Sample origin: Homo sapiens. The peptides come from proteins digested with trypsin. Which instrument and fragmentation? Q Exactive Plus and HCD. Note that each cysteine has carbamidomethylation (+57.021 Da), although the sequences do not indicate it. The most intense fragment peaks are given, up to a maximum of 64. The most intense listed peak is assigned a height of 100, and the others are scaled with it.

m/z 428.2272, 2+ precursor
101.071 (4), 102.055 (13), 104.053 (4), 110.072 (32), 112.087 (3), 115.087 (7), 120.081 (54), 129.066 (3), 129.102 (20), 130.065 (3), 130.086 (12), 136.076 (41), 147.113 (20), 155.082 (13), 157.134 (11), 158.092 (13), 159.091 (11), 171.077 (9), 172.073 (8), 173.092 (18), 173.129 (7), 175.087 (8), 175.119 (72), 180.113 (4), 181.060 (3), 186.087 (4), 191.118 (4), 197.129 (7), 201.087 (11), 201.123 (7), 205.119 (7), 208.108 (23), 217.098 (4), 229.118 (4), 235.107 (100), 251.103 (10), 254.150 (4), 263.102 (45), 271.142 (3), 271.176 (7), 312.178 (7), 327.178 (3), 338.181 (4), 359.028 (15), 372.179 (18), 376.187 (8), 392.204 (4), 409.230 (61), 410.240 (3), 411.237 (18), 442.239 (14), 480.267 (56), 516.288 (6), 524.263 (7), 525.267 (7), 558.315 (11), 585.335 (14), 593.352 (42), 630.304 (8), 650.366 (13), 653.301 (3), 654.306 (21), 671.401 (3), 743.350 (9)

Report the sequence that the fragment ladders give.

The precursor ion (m/z 428.2272, charge 2+) has a neutral mass of 854.440 Da.

In the y series, reading runs from the C-terminus and begins at water plus a proton (19.018):
y1 175.119: +156.101 = R
y2 312.178: +137.059 = H
y3 409.230: +97.052 = P
y4 480.267: +71.037 = A
y5 593.352: +113.085 = L/I
From the last y ion to the intact peptide (MH+): 262.10 = perhaps D + F, or M + M (order unknown)

b series, read from the N-terminus, starting from a proton (1.007):
b2 263.102: +262.095 = perhaps D + F, or M + M (order unknown)
b3 376.187: +113.085 = L/I

That gives [262.095 Da]LAPHR; these steps do not settle the rest. L stands for leucine or isoleucine, which have the same mass.

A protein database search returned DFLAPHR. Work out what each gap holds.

- DF: calculated 262.095, observed 262.095
Peptide mass: 854.440 Da (calculated).

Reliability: 99%
Fragment ions: imm. H 110.07; imm. R-NH3 112.09; imm. F 120.08; y1-NH3 158.09; y1 175.12; a2 235.11; b2 263.10; y2 312.18; b3 376.19; y3-NH3 392.20; y3 409.23; y4 480.27; y5 593.35